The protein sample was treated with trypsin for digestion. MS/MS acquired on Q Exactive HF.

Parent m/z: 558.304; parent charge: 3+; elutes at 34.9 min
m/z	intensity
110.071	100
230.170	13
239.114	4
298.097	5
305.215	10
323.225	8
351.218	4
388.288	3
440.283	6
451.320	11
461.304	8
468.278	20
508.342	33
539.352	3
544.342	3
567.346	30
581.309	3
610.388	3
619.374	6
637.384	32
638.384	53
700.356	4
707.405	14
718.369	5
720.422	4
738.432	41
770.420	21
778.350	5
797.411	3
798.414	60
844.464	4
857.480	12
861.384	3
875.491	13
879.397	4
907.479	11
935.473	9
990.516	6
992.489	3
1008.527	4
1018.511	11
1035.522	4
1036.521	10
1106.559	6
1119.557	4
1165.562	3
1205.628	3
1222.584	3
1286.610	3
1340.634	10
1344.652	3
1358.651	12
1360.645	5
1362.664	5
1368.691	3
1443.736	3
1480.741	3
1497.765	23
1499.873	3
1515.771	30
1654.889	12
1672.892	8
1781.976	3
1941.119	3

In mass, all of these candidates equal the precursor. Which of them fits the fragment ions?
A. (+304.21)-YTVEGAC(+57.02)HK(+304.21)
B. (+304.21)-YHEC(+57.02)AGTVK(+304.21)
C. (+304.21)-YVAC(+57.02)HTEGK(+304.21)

The peptide is (+304.21)-YVAC(+57.02)HTEGK(+304.21) (C). Match counts for b and y ions: 4 for A, 4 for B and 16 for C.

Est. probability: 0.99
Peak identities: 451.320 y1 | 508.342 y2 | 637.384 y3 | 738.432 y4 | 875.491 y5 | 1035.522 y6 | 1106.559 y7 | 1205.628 y8 | 468.278 b1 | 567.346 b2 | 638.384 b3 | 798.414 b4 | 935.473 b5 | 1036.521 b6 | 1165.562 b7 | 1222.584 b8 | 619.374 y3-H2O | 720.422 y4-H2O | 857.480 y5-H2O | 1018.511 b6-H2O | 440.283 a1 | 539.352 a2 | 610.388 a3 | 770.420 a4 | 907.479 a5 | 1008.527 a6 | 1672.892 precursor | 239.114 int(HT) | 298.097 int(C(+57.02)H) | 110.071 Imm-H | 305.215 whole tag